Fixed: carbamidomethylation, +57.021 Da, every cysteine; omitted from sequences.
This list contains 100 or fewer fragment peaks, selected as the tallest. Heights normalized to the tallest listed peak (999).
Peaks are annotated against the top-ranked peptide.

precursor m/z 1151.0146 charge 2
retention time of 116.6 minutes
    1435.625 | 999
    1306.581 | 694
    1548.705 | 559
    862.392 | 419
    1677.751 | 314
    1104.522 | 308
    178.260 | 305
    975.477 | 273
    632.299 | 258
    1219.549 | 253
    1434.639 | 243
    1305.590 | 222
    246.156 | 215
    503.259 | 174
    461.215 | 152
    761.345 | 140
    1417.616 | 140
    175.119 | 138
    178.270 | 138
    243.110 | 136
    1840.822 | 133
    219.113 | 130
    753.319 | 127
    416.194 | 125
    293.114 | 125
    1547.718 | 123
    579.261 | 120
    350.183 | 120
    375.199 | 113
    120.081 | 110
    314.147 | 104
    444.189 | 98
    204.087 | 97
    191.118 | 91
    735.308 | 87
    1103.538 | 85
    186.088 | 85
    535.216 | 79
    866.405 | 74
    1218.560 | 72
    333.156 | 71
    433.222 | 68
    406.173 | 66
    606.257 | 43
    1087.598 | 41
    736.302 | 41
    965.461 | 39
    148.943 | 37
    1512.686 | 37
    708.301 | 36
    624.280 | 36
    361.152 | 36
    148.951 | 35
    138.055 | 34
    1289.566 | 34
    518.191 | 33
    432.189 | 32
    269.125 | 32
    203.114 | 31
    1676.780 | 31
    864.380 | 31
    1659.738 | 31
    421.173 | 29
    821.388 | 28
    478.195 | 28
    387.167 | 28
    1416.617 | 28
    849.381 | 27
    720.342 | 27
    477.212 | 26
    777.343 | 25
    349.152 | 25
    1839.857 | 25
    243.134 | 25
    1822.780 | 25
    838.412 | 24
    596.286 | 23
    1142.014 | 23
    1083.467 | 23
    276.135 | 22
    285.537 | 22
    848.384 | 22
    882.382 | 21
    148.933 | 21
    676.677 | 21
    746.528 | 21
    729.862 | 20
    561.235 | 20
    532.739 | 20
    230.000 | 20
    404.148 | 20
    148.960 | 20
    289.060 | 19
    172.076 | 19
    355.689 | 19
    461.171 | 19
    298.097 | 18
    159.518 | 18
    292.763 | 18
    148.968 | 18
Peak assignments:
ion	m/z
imm(F)	120.081
y1	175.119
int(GQ)	186.088
a2	191.118
b2	219.113
int(GGQ)	243.110
int(EI)	243.134
y2	246.156
b3	276.135
int(YE)	293.114
int(AGGQ)	314.147
b4	333.156
int(GQY)	349.152
y3	375.199
int(GGQY)	406.173
int(QYE)	421.173
a5	433.222
b5-NH3	444.189
b5	461.215
int(GQYE)	478.195
y4	503.259
a6	596.286
b6	624.280
y5	632.299
b7-H2O	735.308
b7-NH3	736.302
b7	753.319
y6	761.345
a8	838.412
b8-NH3	849.381
y7	862.392
b8	866.405
y8	975.477
y9	1104.522
prec-H2O^2	1142.014
y10	1219.549
y11	1306.581
y12-H2O	1417.616
y12	1435.625
y13	1548.705
y14-H2O	1659.738
y14	1677.751
y15	1840.822
Candidates, best first:
1) FAGGQYEIESDQ[Deamidated]LTEEQEAR - 0.90
Mods: deamidation on Q12
Molecular formula: C97H145N25O40
Precursor mass error: +2.9 ppm
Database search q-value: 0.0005
Taxon: Rhizobium etli
Precursor neutral mass: 2300.015 Da
Order not shown by the fragments: F1-A2

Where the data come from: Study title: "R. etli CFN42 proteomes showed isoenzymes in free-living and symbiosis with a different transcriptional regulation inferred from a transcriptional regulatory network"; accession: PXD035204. organism=Rhizobium etli CFN 42. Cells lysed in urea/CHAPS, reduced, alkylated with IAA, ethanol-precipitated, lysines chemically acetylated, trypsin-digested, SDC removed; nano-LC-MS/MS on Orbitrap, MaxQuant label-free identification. Sample conditions: strain: CFN42; material: free-living cells; setting: free-living culture; time: 6 h growth; medium: minimal medium with ammonium chloride and succinate. Peptides were generated by digestion with trypsin. How were the spectra acquired? On LTQ, using HCD.